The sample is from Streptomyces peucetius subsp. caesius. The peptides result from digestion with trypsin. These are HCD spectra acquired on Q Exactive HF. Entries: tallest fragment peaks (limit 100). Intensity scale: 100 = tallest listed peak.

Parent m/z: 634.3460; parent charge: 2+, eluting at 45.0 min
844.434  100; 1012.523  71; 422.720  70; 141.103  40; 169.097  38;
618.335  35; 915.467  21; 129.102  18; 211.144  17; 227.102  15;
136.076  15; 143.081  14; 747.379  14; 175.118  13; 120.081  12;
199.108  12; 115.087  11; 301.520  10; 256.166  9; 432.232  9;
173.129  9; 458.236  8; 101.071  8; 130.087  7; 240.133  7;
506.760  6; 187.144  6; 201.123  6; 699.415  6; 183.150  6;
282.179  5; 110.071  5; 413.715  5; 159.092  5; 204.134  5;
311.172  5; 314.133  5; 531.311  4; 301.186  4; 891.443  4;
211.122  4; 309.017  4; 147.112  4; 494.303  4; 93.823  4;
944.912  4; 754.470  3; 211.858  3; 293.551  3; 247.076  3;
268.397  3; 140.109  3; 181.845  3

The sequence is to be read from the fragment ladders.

The precursor appears at m/z 634.3460 with charge 2+; its neutral mass is 1266.677 Da.

y-ion ladder, read starting at the C-terminus, from H2O plus a proton (19.018):
y1 175.118: +156.100 = R
y3 432.232: +257.114 = possibly A + W, or E + Q
y4 531.311: +99.079 = V
y5 618.335: +87.024 = S
y6 747.379: +129.044 = E
y7 844.434: +97.055 = P
y8 915.467: +71.033 = A
y9 1012.523: +97.056 = P
Last y ion to MH+: 255.16 = possibly R + V

b series, N-terminal residue first, counted from a proton (1.007):
b2 143.081: +142.074 = a mass that would fit A + A
b3 256.166: +113.085 = L/I

From these steps alone: <gap 142.074>LPAPESV<gap 257.114>R. L = Leu or Ile.

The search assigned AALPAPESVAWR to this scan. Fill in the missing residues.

AA weighs 142.074, for the gap of 142.074.
AW weighs 257.116, for the gap of 257.114.
Peptide mass: 1266.672 Da (calculated).

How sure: confident
Peaks accounted for:
y1: 175.118
y3: 432.232
y4: 531.311
y5: 618.335
y6: 747.379
y7: 844.434
y7^2+: 422.720
y8: 915.467
y8^2+: 458.236
y9: 1012.523
y9^2+: 506.760
b2: 143.081
b3: 256.166
y7-H2O^2+: 413.715
a2: 115.087
int(PA-CO): 141.103
int(PA): 169.097
int(LP-CO): 183.150
int(PE-CO): 199.108
int(LP): 211.144
int(PE): 227.102
int(ALP): 282.179
int(PES): 314.133
imm W: 159.092